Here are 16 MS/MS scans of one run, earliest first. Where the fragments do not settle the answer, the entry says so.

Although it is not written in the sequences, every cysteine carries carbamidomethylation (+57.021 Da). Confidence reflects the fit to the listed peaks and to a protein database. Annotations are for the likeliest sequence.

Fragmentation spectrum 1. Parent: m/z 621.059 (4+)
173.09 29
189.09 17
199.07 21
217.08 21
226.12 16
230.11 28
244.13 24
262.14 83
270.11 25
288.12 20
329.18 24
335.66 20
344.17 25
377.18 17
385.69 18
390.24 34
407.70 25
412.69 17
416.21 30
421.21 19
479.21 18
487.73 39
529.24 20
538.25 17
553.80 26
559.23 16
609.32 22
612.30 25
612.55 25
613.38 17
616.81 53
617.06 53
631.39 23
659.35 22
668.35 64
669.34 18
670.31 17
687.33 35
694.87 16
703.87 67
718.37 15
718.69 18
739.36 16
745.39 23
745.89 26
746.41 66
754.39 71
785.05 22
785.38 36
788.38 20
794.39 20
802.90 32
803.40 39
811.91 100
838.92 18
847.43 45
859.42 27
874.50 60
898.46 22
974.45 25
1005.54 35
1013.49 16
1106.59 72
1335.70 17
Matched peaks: none
Likeliest peptide: no peptide assigned

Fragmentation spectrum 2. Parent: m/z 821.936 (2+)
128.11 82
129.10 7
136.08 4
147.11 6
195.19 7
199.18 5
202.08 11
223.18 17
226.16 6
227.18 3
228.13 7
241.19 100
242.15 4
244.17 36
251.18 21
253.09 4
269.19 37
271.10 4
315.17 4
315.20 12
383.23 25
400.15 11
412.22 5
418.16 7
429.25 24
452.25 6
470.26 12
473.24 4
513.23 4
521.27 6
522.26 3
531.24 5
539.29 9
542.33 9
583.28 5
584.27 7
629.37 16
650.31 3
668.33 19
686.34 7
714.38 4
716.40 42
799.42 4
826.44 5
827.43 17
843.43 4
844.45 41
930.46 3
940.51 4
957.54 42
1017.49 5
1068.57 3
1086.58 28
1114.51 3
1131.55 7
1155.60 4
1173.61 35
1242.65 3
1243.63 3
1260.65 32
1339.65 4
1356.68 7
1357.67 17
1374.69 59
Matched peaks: none
Likeliest peptide: not identified

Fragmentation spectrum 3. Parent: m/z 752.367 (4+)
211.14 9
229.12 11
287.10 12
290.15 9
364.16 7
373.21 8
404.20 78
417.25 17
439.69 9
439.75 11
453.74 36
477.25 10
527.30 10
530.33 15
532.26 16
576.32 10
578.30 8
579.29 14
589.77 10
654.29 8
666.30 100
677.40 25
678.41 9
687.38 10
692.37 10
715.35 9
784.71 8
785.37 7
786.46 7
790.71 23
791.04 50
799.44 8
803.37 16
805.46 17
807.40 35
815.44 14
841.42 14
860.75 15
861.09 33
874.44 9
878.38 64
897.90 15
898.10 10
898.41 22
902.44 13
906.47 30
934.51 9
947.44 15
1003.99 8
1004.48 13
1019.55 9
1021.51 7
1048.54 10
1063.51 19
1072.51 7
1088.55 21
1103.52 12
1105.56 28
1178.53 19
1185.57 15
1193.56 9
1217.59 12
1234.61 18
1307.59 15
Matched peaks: none
Likeliest peptide: no reliable match

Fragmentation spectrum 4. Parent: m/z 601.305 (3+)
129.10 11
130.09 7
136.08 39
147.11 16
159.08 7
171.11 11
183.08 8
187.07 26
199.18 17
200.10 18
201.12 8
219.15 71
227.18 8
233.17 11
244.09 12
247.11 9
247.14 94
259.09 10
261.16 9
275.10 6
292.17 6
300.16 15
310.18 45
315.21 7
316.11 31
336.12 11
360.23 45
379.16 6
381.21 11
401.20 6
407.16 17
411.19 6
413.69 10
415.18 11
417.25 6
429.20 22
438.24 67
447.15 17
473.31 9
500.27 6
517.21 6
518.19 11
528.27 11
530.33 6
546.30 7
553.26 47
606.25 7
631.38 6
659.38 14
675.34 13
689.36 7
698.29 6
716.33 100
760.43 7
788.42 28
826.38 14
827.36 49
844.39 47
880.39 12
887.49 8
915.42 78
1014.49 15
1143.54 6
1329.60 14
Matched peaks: none
Likeliest peptide: not identified

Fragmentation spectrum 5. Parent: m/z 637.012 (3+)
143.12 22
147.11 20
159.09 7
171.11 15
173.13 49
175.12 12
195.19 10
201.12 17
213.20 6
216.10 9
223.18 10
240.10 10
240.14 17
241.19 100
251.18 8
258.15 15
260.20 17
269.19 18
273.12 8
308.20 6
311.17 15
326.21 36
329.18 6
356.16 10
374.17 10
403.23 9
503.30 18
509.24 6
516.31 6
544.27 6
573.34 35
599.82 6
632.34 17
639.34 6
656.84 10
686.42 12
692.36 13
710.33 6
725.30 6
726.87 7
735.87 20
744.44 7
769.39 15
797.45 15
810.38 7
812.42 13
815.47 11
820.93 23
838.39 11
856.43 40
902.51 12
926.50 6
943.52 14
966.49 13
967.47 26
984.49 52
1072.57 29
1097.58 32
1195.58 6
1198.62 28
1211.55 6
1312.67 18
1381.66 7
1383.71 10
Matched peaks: none
Likeliest peptide: no confident match

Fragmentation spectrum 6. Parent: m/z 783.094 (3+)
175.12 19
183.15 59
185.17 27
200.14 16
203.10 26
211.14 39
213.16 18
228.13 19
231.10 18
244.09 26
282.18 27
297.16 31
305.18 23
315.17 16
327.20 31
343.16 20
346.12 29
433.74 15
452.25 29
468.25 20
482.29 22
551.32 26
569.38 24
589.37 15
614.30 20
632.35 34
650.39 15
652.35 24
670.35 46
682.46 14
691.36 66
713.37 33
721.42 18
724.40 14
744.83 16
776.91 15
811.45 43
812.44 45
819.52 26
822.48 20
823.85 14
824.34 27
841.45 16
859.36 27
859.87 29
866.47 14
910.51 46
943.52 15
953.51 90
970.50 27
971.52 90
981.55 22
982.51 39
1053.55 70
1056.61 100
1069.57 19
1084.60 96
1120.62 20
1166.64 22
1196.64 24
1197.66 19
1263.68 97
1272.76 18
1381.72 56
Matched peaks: 282.18: internal-PIA; 305.18: y3; 433.74: b8-H2O++; 452.25: y4; 551.32: y5; 614.30: internal-PIACTA; 632.35: y12++; 650.39: y6; 652.35: b6-H2O; 670.35: b6; 721.42: y7; 822.48: y8; 943.52: a9; 953.51: b9-H2O; 971.52: b9; 982.51: y9; 1053.55: y10; 1056.61: a10; 1084.60: b10; 1166.64: y11; 1263.68: y12
Likeliest peptide: ESRPLSITSIPIACTAVVFTGK (confident, 99%)

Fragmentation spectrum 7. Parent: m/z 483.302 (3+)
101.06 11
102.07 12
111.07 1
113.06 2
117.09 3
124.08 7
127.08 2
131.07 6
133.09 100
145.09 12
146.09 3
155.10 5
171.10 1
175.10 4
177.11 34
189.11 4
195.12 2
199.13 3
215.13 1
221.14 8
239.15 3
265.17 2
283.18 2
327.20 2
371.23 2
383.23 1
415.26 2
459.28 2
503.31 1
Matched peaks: none
Likeliest peptide: none found

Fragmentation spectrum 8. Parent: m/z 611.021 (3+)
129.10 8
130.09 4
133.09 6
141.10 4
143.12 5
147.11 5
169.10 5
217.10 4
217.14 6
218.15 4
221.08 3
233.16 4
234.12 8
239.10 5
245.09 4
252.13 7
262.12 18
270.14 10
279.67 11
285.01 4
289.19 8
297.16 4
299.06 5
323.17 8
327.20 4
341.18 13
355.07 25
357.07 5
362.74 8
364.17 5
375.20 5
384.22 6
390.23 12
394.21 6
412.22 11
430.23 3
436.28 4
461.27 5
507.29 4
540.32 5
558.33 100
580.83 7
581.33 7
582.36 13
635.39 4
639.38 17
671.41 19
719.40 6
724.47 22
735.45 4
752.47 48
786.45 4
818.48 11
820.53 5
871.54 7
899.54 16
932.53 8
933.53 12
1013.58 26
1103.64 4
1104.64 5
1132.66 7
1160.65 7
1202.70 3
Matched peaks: none
Likeliest peptide: unidentified

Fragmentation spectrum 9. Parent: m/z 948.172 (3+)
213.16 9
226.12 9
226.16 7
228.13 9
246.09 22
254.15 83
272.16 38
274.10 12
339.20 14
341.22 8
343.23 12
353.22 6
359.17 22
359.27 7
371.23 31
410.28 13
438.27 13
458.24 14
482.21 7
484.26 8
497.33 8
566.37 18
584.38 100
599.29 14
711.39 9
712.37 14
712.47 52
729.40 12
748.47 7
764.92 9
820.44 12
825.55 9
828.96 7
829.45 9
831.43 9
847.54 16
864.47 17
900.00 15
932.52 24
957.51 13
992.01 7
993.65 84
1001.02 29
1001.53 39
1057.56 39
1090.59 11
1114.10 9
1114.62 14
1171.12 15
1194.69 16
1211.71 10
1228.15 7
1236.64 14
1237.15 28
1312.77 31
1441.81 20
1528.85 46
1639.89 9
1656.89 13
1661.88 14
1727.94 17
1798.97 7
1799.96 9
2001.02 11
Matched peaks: none
Likeliest peptide: no peptide assigned

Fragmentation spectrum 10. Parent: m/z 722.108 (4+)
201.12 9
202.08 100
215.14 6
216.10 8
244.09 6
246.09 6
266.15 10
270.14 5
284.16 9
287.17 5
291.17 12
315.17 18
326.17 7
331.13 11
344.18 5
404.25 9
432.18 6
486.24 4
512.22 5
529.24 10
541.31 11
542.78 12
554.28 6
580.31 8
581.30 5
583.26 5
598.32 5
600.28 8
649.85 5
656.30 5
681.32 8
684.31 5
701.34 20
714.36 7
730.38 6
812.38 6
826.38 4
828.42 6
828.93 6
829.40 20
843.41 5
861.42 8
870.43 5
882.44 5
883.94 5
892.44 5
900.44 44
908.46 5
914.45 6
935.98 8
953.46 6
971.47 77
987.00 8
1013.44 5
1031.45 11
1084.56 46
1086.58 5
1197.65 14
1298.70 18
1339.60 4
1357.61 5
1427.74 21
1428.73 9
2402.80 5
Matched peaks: none
Likeliest peptide: no confident match

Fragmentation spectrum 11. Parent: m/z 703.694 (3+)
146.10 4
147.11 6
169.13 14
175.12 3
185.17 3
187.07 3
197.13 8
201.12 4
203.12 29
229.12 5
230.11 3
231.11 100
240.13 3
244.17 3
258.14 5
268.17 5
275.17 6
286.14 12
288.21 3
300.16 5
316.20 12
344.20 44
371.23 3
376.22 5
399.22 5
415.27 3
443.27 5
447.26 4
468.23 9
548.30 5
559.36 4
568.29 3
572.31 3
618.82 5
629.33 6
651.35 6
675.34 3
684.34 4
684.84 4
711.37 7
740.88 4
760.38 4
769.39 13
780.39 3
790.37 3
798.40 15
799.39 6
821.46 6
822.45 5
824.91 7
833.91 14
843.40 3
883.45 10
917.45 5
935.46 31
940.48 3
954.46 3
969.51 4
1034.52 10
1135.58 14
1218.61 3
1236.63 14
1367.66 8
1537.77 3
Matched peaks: none
Likeliest peptide: unidentified

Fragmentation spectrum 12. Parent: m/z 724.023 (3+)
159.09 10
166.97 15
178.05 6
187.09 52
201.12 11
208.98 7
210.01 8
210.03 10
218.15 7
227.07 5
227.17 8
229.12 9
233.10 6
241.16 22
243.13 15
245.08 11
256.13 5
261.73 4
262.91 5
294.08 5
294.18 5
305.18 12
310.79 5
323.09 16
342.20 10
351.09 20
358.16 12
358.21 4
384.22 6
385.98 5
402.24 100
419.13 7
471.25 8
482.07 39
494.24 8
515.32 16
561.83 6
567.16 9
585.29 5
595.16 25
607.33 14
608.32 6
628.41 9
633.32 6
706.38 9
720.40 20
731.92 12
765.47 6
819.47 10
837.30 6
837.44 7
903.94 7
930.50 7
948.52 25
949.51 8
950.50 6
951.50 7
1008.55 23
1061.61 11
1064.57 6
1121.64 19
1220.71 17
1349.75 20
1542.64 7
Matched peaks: none
Likeliest peptide: unassigned

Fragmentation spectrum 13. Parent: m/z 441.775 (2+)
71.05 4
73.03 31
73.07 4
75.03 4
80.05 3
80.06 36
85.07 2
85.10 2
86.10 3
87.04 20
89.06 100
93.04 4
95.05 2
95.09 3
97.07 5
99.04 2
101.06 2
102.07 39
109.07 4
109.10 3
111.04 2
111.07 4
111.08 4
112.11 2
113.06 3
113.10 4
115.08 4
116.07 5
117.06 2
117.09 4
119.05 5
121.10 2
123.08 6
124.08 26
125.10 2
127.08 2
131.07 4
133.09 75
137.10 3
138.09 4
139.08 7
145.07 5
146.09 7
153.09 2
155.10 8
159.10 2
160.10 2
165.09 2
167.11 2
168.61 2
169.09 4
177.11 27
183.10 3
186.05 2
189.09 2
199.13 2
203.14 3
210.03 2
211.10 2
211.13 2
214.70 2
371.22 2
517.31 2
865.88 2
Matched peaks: none
Likeliest peptide: no peptide assigned

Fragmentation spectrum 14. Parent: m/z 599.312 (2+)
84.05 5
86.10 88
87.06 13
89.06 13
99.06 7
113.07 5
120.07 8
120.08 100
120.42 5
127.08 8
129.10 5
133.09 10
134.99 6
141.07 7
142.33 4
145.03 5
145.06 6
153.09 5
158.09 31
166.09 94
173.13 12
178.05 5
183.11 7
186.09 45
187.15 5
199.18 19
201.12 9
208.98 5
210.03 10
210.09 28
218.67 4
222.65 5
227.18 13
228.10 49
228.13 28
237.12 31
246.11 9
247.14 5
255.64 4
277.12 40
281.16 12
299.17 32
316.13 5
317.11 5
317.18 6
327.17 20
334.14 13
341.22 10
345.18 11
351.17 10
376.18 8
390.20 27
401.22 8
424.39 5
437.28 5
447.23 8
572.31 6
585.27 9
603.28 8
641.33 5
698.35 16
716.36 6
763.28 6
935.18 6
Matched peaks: none
Likeliest peptide: unassigned

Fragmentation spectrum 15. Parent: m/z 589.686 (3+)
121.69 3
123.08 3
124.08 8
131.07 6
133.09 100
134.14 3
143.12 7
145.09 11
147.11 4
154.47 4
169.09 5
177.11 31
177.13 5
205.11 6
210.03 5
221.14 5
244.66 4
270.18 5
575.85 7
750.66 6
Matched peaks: none
Likeliest peptide: not identified

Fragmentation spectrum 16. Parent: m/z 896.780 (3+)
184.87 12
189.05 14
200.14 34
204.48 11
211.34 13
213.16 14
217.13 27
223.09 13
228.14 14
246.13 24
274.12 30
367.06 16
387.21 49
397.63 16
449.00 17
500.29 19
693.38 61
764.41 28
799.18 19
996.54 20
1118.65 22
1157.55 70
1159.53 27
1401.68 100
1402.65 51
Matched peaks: 246.13: a2; 274.12: b2; 387.21: b3; 500.29: b4; 996.54: b10-H2O; 1157.55: y10
Likeliest peptide: CLLLVGSLASLCPFPTQTMYAMSK (possible, 60%)

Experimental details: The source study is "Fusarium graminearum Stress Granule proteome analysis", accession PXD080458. Source species: Fusarium graminearum. Conditions of this sample: extract: stress granule-enriched fraction. Digested with trypsin. Analysis was carried out on Q Exactive.